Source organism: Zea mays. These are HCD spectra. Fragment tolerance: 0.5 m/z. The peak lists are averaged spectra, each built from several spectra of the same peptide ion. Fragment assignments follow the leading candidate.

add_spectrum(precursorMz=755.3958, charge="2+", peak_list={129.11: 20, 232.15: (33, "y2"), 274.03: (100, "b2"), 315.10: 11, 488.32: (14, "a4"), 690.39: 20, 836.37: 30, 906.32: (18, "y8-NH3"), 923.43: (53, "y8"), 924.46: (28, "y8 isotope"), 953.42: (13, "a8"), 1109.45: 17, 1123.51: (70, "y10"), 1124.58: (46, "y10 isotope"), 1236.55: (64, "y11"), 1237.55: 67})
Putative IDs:
* LC(+57.02)LEAQEHILAGR: fairly high
Mods: carbamidomethylation on C2; Theoretical neutral mass: 1508.7769 Da